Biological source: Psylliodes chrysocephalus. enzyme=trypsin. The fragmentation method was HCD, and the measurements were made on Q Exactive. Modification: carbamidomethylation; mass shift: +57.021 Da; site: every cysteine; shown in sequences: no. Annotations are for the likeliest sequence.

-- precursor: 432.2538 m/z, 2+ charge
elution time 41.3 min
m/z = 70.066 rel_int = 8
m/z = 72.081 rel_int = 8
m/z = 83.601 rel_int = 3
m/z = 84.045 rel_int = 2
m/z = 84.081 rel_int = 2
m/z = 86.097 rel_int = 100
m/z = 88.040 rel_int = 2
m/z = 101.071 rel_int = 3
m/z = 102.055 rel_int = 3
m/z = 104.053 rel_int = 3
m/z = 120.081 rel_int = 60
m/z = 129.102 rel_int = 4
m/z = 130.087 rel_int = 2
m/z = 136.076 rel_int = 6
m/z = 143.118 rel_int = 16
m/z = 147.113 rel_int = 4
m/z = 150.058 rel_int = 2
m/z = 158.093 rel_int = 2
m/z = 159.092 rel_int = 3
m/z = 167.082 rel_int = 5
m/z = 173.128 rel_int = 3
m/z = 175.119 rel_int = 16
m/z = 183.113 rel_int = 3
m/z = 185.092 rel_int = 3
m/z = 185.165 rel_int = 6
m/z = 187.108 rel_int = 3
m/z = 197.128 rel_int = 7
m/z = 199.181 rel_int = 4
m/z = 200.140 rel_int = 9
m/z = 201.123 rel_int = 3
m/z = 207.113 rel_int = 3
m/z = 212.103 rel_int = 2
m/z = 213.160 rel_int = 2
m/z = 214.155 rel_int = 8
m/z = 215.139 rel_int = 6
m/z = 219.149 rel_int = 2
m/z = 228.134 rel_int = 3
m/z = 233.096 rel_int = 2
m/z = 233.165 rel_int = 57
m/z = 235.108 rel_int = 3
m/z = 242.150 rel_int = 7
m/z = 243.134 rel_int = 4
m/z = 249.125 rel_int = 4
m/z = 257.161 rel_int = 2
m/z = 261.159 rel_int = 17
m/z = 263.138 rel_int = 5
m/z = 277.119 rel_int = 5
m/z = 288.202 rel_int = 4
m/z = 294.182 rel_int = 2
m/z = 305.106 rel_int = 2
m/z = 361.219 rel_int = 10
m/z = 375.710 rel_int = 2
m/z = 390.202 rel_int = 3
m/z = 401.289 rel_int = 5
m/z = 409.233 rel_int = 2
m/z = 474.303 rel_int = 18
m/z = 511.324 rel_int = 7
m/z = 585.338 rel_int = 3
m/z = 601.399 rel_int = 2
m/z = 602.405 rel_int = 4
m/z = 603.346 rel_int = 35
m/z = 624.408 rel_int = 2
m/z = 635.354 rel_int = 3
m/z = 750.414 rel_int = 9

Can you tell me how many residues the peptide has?
The peptide has 7 residues.

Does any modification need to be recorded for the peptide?
No, nothing to report.

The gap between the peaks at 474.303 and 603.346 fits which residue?
Gap: 129.043 | Match: glutamate (E) | Residue mass: 129.043

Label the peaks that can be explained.
y_1	175.12
y_3	361.22
y_4	474.30
y_5	603.35
y_6	750.41
y_6^2	375.71
b_2	261.16
b_3	390.20
y_1-17	158.09
y_2-17	257.16
y_5-18	585.34
a_2	233.17
int(LS-28)	173.13
int(LS-18)	183.11
int(SV)	187.11
int(LS)	201.12
int(EL-28)	215.14
int(EL)	243.13
int(FE-28)	249.13
int(FE)	277.12
V immonium	72.08
E-18 immonium	84.05
L/I immonium	86.10
E immonium	102.06
F immonium	120.08

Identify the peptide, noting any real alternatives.
LFELSVR
Certainty: very strong
Other contenders: n/a

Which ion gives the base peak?
m/z 86.097, ion L/I immonium, the immonium ion of leucine or isoleucine.

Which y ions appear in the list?
y1, y3, y4, y5 and y6.

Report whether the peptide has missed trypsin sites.
No missed cleavages.

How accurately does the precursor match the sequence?
The calculated value is m/z 432.2529, and the resulting error is +2.1 ppm.